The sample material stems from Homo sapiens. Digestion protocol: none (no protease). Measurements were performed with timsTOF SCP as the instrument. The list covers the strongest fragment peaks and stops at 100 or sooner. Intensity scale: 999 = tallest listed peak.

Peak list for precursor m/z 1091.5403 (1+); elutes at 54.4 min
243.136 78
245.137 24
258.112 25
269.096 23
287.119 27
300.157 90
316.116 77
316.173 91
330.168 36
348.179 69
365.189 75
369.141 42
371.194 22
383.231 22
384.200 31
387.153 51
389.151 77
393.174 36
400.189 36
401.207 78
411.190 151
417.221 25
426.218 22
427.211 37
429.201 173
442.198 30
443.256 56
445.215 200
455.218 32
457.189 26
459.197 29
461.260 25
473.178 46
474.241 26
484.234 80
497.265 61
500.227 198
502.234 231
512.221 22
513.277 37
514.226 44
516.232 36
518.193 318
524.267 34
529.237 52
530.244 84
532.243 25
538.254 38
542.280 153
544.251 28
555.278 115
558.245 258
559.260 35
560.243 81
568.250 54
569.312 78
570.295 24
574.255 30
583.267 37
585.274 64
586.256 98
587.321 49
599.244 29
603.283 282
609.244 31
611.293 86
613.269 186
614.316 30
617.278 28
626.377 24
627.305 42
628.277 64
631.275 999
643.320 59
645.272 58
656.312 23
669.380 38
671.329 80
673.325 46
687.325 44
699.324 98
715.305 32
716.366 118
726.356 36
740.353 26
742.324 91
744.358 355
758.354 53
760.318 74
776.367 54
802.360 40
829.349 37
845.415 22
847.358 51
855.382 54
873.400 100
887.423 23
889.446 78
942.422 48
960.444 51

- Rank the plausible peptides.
  AMIEGEIESL
P(correct): 99%

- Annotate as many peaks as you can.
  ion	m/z
y3	348.179
y4	461.260
y7	776.367
y8	889.446
b3	316.173
b4	445.215
b5	502.234
b6	631.275
b7	744.358
b8	873.400
b9	960.444
y3-H2O	330.168
y4-H2O	443.256
y7-H2O	758.354
b6-H2O	613.269
b7-H2O	726.356
b8-H2O	855.382
b9-H2O	942.422
a4	417.221
a5	474.241
a6	603.283
a7	716.366
a8	845.415
int. IEG	300.157
int. EGE	316.116
int. IEGE	429.201